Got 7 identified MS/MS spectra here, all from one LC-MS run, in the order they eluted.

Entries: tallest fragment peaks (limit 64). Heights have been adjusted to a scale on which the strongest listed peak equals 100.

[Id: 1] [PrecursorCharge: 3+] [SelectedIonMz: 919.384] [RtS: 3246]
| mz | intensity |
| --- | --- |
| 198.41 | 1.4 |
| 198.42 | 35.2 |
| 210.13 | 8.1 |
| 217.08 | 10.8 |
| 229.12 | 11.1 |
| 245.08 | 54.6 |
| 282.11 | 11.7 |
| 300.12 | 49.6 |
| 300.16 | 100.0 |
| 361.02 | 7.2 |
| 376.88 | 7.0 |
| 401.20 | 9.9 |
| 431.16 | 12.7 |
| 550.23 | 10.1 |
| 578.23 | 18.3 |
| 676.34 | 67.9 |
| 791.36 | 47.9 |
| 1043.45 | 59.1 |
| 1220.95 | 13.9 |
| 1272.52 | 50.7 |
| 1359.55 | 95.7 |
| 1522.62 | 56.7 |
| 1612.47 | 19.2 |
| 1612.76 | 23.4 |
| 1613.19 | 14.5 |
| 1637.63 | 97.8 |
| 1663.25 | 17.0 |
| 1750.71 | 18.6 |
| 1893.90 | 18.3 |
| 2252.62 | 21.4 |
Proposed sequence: ALDEPSDMFIDYSGGDHDDTGNTQR, 0.90
Modified residues: none
Molecular formula: C113H166N32O47S
Backbone bonds with an ion: 9 of 24
Organism: Schistosoma mansoni
Observed mass: 2755.130 Da
Peaks accounted for:
| m/z | ion |
|---|---|
| 300.16 | b3 |
| 1637.63 | y15 |
| 1359.55 | y13 |
| 676.34 | y6 |
| 1043.45 | y9 |
| 1522.62 | y14 |
| 245.08 | internal-DE |
| 1272.52 | y12 |
| 300.12 | internal-PSD |
| 791.36 | y7 |
| 1750.71 | y16 |
| 578.23 | internal-PSDMF |
| 431.16 | internal-PSDM |
| 282.11 | internal-PSD-H2O |
| 229.12 | internal-LD |
| 217.08 | internal-DT |

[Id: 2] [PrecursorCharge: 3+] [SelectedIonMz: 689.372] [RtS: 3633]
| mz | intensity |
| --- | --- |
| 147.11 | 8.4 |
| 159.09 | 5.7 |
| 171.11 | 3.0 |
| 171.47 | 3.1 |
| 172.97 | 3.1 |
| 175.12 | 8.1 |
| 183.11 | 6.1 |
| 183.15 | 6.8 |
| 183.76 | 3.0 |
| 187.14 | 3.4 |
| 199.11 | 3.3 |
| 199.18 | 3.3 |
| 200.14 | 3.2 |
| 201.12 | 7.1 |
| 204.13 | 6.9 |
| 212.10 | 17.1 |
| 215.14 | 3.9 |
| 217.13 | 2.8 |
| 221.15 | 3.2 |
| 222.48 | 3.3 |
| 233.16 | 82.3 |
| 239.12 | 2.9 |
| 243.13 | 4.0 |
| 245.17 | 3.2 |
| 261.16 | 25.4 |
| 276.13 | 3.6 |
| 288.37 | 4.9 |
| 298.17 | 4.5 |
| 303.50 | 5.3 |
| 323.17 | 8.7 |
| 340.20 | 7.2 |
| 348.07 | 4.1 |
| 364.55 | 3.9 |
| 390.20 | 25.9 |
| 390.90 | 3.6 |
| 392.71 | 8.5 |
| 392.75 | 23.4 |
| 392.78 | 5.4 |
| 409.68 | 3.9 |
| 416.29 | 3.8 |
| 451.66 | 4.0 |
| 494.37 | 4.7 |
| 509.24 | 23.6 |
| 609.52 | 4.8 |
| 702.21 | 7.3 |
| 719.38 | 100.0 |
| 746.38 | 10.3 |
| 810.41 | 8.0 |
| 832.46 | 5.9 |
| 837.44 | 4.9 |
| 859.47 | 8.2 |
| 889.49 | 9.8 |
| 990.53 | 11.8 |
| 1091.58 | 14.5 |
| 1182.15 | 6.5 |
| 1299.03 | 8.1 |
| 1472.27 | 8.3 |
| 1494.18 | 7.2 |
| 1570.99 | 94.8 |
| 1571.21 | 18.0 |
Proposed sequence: FIEVPNKFTTGLPLSSMGK, 0.99
Modified residues: none
Molecular formula: C95H152N22O27S
Backbone bonds with an ion: 10 of 18
Observed mass: 2065.094 Da
Peaks accounted for:
| m/z | ion |
|---|---|
| 719.38 | y7 |
| 233.16 | a2 |
| 390.20 | b3 |
| 261.16 | b2 |
| 509.24 | y5 |
| 212.10 | internal-PN |
| 1091.58 | y11 |
| 990.53 | y10 |
| 889.49 | y9 |
| 147.11 | y1 |
| 340.20 | internal-PNK |
| 201.12 | internal-LS |
| 204.13 | y2 |
| 183.11 | internal-LS-H2O |
| 832.46 | y8 |
| 298.17 | internal-PLS |
| 243.13 | internal-IE |
| 215.14 | internal-IE-CO |
| 171.11 | internal-GL |

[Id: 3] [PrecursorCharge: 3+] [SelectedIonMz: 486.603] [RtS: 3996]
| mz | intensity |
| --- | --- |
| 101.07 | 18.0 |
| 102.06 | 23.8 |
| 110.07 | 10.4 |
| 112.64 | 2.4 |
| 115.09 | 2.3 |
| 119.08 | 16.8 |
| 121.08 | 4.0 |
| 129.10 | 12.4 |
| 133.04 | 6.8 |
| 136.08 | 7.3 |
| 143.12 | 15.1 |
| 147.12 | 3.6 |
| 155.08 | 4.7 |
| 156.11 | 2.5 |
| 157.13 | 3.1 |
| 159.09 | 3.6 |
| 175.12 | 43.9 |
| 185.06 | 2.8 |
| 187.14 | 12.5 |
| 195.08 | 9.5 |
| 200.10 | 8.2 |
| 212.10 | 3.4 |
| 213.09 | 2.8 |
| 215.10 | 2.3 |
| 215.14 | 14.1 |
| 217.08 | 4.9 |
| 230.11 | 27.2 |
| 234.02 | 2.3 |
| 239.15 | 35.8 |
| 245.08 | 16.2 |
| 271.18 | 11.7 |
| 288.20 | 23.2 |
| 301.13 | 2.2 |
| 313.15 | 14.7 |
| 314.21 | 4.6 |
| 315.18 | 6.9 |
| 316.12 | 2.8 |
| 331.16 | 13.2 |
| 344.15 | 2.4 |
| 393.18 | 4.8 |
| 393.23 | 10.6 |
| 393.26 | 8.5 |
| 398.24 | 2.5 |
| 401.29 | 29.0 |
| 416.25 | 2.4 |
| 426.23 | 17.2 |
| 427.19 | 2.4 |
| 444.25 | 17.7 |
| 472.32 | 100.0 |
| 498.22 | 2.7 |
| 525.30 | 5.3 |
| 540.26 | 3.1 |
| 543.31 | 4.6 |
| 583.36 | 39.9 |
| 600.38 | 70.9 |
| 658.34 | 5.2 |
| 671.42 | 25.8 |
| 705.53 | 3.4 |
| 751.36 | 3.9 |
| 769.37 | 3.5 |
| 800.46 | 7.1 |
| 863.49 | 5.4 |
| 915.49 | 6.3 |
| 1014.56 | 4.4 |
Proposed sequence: TQTLVDEAQALLR, 0.99
Modified residues: none
Molecular formula: C62H108N18O22
Backbone bonds with an ion: 11 of 12
Organism: Schistosoma mansoni
Observed mass: 1456.787 Da
Peaks accounted for:
| m/z | ion |
|---|---|
| 472.32 | y4 |
| 600.38 | y5 |
| 175.12 | y1 |
| 583.36 | y5-NH3 |
| 401.29 | y3 |
| 230.11 | b2 |
| 671.42 | y6 |
| 102.06 | Imm-E |
| 288.20 | y2 |
| 101.07 | Imm-Q |
| 444.25 | b4 |
| 426.23 | b4-H2O |
| 245.08 | internal-DE |
| 313.15 | b3-H2O |
| 215.14 | internal-TL |
| 331.16 | b3 |
| 187.14 | internal-TL-CO |
| 271.18 | y2-NH3 |
| 200.10 | internal-AQ |
| 800.46 | y7 |
| 915.49 | y8 |
| 525.30 | b5-H2O |
| 658.34 | b6 |
| 217.08 | internal-DE-CO |
| 314.21 | internal-TLV |
| 543.31 | b5 |
| 1014.56 | y9 |
| 769.37 | b7-H2O |
| 212.10 | b2-H2O |
| 213.09 | b2-NH3 |
| 316.12 | internal-DEA |
| 416.25 | a4 |
| 344.15 | internal-VDE |
| 215.10 | internal-VD |

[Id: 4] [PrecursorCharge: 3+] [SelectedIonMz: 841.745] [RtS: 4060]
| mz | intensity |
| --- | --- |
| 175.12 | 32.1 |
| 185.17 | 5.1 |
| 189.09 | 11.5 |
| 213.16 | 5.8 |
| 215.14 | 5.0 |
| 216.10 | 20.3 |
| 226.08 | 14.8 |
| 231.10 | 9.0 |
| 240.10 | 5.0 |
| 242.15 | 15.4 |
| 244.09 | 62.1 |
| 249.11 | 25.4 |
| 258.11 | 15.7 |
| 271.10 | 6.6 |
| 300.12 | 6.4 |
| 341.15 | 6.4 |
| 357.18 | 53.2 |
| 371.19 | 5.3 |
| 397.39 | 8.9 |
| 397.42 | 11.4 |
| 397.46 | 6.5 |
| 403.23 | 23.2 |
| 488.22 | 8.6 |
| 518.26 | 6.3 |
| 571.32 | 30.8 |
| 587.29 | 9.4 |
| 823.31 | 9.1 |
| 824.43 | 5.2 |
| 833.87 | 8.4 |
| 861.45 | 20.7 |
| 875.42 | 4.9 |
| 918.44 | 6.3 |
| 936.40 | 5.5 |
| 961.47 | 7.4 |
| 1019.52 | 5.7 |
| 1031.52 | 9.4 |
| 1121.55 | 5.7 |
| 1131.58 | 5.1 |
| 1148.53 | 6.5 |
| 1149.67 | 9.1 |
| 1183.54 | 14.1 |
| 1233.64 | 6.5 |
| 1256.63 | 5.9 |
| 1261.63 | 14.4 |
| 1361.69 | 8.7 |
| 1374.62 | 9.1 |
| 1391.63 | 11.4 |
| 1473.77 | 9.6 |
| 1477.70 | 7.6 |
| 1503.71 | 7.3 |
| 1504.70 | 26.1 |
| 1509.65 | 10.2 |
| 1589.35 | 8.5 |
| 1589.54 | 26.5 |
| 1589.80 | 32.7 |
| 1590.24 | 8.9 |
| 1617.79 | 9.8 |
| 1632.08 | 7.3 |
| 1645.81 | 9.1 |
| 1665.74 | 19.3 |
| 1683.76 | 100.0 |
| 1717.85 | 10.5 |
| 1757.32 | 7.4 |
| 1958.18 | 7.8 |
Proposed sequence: NEIMVAPDRDYSLIVIQETSTE, 0.90
Modified residues: none
Molecular formula: C108H175N27O40S
Backbone bonds with an ion: 8 of 21
Organism: Schistosoma mansoni
Observed mass: 2522.213 Da
Peaks accounted for:
| m/z | ion |
|---|---|
| 244.09 | b2 |
| 357.18 | b3 |
| 1589.80 | a14 |
| 1504.70 | b13 |
| 249.11 | y2 |
| 216.10 | a2 |
| 226.08 | b2-H2O |
| 1391.63 | b12 |
| 1617.79 | b14 |
| 587.29 | b5 |
| 1374.62 | b12-NH3 |
| 231.10 | y2-H2O |
| 488.22 | b4 |
| 1019.52 | y9 |
| 371.19 | internal-IQE |
| 1131.58 | y20-H2O(2+) |

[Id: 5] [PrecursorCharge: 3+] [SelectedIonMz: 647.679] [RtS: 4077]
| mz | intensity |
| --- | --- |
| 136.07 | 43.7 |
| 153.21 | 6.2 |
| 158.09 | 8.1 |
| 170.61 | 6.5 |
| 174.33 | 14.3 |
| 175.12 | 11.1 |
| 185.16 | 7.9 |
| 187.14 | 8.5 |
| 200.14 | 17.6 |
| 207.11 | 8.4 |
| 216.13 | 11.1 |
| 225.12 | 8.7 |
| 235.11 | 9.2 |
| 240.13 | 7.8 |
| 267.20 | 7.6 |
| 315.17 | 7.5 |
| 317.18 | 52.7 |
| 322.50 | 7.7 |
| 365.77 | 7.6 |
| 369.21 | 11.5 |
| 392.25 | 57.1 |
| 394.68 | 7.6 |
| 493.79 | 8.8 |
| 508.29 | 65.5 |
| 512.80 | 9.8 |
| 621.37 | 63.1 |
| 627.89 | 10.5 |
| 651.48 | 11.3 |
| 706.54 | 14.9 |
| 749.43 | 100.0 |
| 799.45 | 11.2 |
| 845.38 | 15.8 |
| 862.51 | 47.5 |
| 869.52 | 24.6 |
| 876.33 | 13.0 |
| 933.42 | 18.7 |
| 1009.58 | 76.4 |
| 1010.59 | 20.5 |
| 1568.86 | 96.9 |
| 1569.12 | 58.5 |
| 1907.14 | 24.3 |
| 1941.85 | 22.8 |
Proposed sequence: KWGTDESKFIQIFVSR, 0.90
Modified residues: none
Molecular formula: C90H137N23O25
Backbone bonds with an ion: 7 of 15
Organism: Schistosoma mansoni
Observed mass: 1940.015 Da
Peaks accounted for:
| m/z | ion |
|---|---|
| 749.43 | y6 |
| 1009.58 | y8 |
| 508.29 | y4 |
| 621.37 | y5 |
| 862.51 | y7 |
| 175.12 | y1 |
| 158.09 | b2(2+) |

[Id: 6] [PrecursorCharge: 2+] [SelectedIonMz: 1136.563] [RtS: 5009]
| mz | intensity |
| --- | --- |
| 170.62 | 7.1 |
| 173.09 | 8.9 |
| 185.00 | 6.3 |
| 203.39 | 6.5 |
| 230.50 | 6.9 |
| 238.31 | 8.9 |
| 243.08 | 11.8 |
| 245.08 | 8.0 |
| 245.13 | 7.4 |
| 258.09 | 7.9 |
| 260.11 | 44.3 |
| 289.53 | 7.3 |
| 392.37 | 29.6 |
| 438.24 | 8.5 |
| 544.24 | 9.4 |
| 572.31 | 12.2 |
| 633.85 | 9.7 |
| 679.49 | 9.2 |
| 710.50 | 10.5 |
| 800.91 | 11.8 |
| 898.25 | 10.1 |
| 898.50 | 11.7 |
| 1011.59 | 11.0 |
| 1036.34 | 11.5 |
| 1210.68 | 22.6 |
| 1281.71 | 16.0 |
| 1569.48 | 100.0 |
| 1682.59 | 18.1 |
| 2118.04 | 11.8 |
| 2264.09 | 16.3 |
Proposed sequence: MQTADEDSLAAQLAAALYYVK, 0.90
Modified residues: none
Molecular formula: C100H158N24O34S
Backbone bonds with an ion: 6 of 20
Organism: Schistosoma mansoni
Observed mass: 2271.111 Da
Peaks accounted for:
| m/z | ion |
|---|---|
| 260.11 | b2 |
| 1210.68 | y11 |
| 1281.71 | y12 |
| 572.31 | y4 |
| 243.08 | b2-NH3 |
| 898.50 | y8 |
| 1011.59 | y9 |

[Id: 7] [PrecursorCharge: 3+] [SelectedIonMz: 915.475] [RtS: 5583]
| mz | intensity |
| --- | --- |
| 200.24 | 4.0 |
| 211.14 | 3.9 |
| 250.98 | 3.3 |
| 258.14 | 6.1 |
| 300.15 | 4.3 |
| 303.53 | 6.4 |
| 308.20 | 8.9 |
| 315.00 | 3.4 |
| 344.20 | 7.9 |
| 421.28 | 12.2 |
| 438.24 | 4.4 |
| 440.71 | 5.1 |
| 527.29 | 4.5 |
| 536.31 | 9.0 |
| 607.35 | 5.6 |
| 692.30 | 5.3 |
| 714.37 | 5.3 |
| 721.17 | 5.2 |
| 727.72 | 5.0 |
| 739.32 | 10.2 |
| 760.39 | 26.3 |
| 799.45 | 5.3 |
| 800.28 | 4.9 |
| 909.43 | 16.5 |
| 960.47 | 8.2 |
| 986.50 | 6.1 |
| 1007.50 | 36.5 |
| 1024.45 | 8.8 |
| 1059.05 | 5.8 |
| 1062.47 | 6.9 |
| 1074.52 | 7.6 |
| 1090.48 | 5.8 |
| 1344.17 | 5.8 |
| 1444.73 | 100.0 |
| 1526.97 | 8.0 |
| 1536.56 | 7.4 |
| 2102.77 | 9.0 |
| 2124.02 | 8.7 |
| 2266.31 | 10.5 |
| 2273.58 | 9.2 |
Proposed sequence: TTDPVFVAENILPPLLDAVADDYQK, 0.90
Modified residues: none
Molecular formula: C125H194N28O41
Backbone bonds with an ion: 8 of 24
Organism: Schistosoma mansoni
Observed mass: 2743.403 Da
Peaks accounted for:
| m/z | ion |
|---|---|
| 1444.73 | y13 |
| 760.39 | b7 |
| 909.43 | y8 |
| 421.28 | internal-ILPP |
| 739.32 | y6 |
| 536.31 | internal-PPLLD |
| 308.20 | internal-LPP |
| 1024.45 | y9 |
| 960.47 | b9 |
| 344.20 | internal-PVF |
| 1074.52 | b10 |
| 258.14 | y2-NH3 |
| 607.35 | internal-PPLLDA |
| 438.24 | y3 |
| 300.15 | internal-VAE |
| 211.14 | internal-LP |

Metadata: Sample: Schistosoma mansoni. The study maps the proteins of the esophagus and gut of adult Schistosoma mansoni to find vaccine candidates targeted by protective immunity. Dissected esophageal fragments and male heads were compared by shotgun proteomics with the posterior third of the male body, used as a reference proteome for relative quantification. Protease used: trypsin.